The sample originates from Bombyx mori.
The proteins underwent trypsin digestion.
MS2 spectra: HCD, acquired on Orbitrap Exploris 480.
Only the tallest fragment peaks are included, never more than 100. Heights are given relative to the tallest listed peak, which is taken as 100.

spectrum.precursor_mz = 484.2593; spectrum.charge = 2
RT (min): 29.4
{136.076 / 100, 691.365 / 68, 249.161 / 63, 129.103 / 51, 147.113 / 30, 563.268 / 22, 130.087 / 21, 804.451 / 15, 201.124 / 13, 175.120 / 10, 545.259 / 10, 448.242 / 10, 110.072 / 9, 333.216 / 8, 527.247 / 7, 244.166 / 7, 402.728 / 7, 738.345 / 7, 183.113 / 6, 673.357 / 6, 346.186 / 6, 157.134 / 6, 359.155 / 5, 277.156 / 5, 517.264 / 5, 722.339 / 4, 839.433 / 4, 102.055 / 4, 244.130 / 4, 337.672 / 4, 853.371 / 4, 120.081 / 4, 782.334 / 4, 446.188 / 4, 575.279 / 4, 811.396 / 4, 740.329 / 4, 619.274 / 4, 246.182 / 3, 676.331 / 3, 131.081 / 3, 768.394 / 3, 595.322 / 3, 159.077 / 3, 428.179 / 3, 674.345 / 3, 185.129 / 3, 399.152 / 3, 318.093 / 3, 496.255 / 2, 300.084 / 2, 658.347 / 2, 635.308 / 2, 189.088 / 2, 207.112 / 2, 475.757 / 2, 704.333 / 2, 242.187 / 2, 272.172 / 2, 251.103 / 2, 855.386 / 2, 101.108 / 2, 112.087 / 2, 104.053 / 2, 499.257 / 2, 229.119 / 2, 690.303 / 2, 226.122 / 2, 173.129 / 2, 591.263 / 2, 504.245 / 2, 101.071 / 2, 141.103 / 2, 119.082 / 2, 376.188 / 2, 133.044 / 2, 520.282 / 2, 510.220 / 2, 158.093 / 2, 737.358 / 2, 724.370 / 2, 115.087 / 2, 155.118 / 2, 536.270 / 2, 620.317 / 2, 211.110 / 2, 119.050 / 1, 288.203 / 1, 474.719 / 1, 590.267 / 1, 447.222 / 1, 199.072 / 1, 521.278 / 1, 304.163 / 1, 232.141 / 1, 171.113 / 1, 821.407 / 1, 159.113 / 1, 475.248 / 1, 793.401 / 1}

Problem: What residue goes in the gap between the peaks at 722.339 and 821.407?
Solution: The spacing of 99.068 matches valine (V), whose residue mass is 99.068.

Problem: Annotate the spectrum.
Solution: 147.113 y1 +K, 246.182 y2 +V, 333.216 y3 +S, 448.242 y4 +D, 563.268 y5 +D, 691.365 y6 +K, 346.186 y6++, 804.451 y7 +I, 402.728 y7++, 277.156 b2 +YI, 520.282 b4 +KD, 635.308 b5 +D, 722.339 b6 +S, 821.407 b7 +V, 129.103 y1-H2O, 130.087 y1-NH3, 545.259 y5-H2O, 673.357 y6-H2O, 674.345 y6-NH3, 337.672 y6-NH3++, 704.333 b6-H2O, 249.161 a2, 242.187 internal IK, 244.130 internal KD, 300.084 internal DDS-H2O, 318.093 internal DDS, 359.155 internal KDD, 446.188 internal KDDS, 101.108 imm(K), 136.076 imm(Y)

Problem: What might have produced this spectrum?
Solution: YIKDDSVK
Confidence: very high, 99%
Not ruled out: -

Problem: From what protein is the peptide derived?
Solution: Uncharacterized protein (A0A8R2DMM1), residues 122 to 129; number of other genes with the same peptide: 5.

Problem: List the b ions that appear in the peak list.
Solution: b2, b4, b5, b6 and b7.

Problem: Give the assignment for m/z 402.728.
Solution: m/z 402.728 is due to y7++, that is, the last 7 residues (IKDDSVK), charge 2+.